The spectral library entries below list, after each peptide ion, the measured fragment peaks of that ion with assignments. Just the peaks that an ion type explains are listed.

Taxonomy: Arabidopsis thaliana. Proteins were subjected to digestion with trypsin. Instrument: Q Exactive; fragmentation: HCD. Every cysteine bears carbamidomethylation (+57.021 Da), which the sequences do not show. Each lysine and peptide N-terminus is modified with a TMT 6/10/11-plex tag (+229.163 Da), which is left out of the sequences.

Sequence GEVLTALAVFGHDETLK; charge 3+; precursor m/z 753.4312
110.07, 36 [H immonium] | 120.08, 10 [F immonium] | 195.09, 10 [internal-GH]
230.17, 54 [tag ion] | 253.09, 11 [internal-HD] | 376.27, 75 [y1+]
416.23, 13 [b2+] | 486.27, 38 [y6++] | 489.36, 22 [y2+]
514.78, 16 [y7++] | 515.30, 27 [b3+] | 588.32, 16 [y8++]
590.41, 34 [y3+] | 628.39, 27 [b4+] | 701.44, 10 [y4-H2O+]
711.42, 18 [b5-H2O+] | 719.45, 49 [y4+] | 729.43, 34 [b5+]
747.43, 14 [parent-H2O+++] | 770.42, 15 [b13++] | 782.47, 11 [b6-H2O+]
800.47, 100 [b6+] | 834.48, 73 [y5+] | 834.94, 8 [b14++]
913.56, 54 [b7+] | 971.54, 21 [y6+] | 984.59, 77 [b8+]
1028.56, 52 [y7+] | 1083.66, 34 [b9+] | 1175.62, 36 [y8+]
1230.72, 9 [b10+] | 1274.69, 9 [y9+] | 1287.74, 14 [b11+]
Estimated probability: 0.99